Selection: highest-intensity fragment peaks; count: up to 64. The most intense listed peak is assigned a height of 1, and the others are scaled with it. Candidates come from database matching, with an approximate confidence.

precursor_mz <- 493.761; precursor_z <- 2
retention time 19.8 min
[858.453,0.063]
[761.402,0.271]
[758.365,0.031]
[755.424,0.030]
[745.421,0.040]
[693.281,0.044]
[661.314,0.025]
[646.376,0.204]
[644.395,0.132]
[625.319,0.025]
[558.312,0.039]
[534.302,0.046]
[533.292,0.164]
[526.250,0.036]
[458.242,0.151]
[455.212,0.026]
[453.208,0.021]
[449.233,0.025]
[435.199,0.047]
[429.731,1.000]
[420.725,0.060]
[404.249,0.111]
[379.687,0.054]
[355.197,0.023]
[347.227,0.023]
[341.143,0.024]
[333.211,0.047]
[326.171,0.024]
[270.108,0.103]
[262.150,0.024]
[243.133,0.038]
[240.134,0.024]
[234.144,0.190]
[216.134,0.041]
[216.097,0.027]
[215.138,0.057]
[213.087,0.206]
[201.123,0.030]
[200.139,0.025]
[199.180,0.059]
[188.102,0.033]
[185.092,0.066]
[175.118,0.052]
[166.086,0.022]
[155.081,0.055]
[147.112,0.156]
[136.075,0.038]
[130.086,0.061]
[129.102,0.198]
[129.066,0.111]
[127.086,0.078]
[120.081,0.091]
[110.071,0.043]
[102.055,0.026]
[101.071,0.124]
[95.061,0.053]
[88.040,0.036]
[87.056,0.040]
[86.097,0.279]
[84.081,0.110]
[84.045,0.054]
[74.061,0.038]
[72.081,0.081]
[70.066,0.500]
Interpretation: AGPDLEAVSK (prob. 0.99)
Mods: none | Monoisotopic mass: 985.5080 Da | Matched intensity: 81% | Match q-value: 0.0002 | Precursor neutral mass: 985.507 Da
Peak assignments: {"y1": 147.112, "y2": 234.144, "y3": 333.211, "y4": 404.249, "y5": 533.292, "y6": 646.376, "y7": 761.402, "y8": 858.453, "y8++": 429.731, "y9++": 458.242, "b2": 129.066, "b4": 341.143, "y1-H2O": 129.102, "y1-NH3": 130.086, "y2-H2O": 216.134, "y8-H2O++": 420.725, "y9-H2O++": 449.233, "a2": 101.071, "internal GP-CO": 127.086, "internal GP": 155.081, "internal PD-CO": 185.092, "internal PD": 213.087, "internal LE-CO": 215.138, "internal LE": 243.133, "internal GPD": 270.108, "internal PDL": 326.171, "internal PDLE": 455.212, "internal PDLEA": 526.250, "internal PDLEAV": 625.319, "imm P": 70.066, "imm V": 72.081, "imm E-H2O": 84.045, "imm K-NH3": 84.081, "imm L/I": 86.097, "imm D": 88.040, "imm E": 102.055}

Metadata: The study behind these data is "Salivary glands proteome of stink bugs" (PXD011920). Conditions of this sample: material: salivary glands (mature females); extract: soluble protein, trypsin digest. The peptides result from digestion with trypsin. The instrument in this experiment was Q Exactive Plus.